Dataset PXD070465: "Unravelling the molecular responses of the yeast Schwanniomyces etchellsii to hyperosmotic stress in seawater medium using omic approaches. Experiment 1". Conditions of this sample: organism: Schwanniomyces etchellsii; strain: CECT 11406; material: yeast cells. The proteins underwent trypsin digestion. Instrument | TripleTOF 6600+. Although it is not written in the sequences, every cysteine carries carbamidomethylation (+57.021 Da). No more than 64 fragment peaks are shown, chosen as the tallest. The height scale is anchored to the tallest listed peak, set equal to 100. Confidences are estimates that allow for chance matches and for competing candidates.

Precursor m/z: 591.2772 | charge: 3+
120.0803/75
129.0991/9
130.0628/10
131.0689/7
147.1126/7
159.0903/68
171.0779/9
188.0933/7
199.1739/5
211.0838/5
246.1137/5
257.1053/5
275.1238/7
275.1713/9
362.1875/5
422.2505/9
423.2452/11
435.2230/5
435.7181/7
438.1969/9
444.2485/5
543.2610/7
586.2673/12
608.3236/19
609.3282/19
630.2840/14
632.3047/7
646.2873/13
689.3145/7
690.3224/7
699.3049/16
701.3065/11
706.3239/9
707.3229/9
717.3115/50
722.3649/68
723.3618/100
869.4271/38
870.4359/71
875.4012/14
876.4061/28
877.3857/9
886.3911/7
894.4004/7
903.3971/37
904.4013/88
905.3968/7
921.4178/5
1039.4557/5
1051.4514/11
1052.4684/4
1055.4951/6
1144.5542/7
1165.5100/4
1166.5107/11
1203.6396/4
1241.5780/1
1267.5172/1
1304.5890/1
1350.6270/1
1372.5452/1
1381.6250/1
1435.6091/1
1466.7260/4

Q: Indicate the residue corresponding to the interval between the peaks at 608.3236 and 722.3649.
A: It works out to 114.0413, which fits asparagine (N) (residue mass 114.0429).

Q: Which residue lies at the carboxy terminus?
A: That is lysine (K).

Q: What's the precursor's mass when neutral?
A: The m/z less the proton mass (1.00728), all multiplied by 3, is 1770.810 Da.

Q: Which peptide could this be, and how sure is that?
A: ADREASSWFNWFGAK
Estimated confidence: 99%
Close rivals: n/a

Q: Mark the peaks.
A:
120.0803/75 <immonium F>
129.0991/9 <n/a>
130.0628/10 <n/a>
131.0689/7 <n/a>
147.1126/7 <y1>
159.0903/68 <immonium W>
171.0779/9 <n/a>
188.0933/7 <n/a>
199.1739/5 <n/a>
211.0838/5 <n/a>
246.1137/5 <n/a>
257.1053/5 <n/a>
275.1238/7 <n/a>
275.1713/9 <y3>
362.1875/5 <n/a>
422.2505/9 <n/a>
423.2452/11 <n/a>
435.2230/5 <y7^2>
435.7181/7 <n/a>
438.1969/9 <n/a>
444.2485/5 <n/a>
543.2610/7 <b5>
586.2673/12 <n/a>
608.3236/19 <y5>
609.3282/19 <n/a>
630.2840/14 <b6>
632.3047/7 <n/a>
646.2873/13 <n/a>
689.3145/7 <n/a>
690.3224/7 <n/a>
699.3049/16 <b7-H2O>
701.3065/11 <n/a>
706.3239/9 <y12-H2O^2>
707.3229/9 <n/a>
717.3115/50 <b7>
722.3649/68 <y6>
723.3618/100 <n/a>
869.4271/38 <y7>
870.4359/71 <n/a>
875.4012/14 <a8>
876.4061/28 <n/a>
877.3857/9 <n/a>
886.3911/7 <n/a>
894.4004/7 <n/a>
903.3971/37 <b8>
904.4013/88 <n/a>
905.3968/7 <n/a>
921.4178/5 <n/a>
1039.4557/5 <n/a>
1051.4514/11 <n/a>
1052.4684/4 <n/a>
1055.4951/6 <y8>
1144.5542/7 <n/a>
1165.5100/4 <n/a>
1166.5107/11 <n/a>
1203.6396/4 <n/a>
1241.5780/1 <n/a>
1267.5172/1 <n/a>
1304.5890/1 <n/a>
1350.6270/1 <n/a>
1372.5452/1 <n/a>
1381.6250/1 <n/a>
1435.6091/1 <n/a>
1466.7260/4 <n/a>

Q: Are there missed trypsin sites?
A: Total missed: 1 (after R3).

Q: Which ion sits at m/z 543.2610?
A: The peak at m/z 543.2610 comes from b5, that is, the first 5 residues (ADREA), charge 1+.

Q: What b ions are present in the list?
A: b5, b6, b7 and b8.